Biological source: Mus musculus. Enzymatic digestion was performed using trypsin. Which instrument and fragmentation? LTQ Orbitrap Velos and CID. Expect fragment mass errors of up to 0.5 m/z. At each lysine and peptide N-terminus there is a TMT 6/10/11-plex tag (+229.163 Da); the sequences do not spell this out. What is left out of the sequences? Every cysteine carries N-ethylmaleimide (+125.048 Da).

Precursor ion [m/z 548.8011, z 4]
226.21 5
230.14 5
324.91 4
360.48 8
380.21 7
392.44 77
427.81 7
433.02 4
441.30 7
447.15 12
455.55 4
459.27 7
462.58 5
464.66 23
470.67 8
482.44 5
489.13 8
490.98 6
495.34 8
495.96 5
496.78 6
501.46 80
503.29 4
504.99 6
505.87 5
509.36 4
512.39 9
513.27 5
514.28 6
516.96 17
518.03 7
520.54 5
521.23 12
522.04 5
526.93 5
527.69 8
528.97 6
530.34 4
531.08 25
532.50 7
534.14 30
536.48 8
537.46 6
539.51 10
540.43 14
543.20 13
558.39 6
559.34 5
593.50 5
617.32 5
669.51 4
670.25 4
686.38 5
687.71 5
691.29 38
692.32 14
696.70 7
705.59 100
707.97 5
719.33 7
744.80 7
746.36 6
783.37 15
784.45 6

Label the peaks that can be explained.
y(4) 459.27, y(6) +QV 686.38, y(7) +P 783.37, y(7)++ 392.44, y(14)+++ 501.46, b(5) 691.29, b(11)+++ 447.15, b(12)++ +A 705.59, y(10)-H2O++ or y(10)-NH3++ 531.08, b(5) isotope 692.32, y(7) isotope 784.45

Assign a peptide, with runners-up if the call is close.
SATSDIRPGHSAPQVVQGR (prob. 99%)

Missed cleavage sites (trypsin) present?
Count: 0.

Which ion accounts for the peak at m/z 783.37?
m/z 783.37 = y(7); the last 7 residues (PQVVQGR), charge 1+.

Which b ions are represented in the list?
b5, b11 and b12.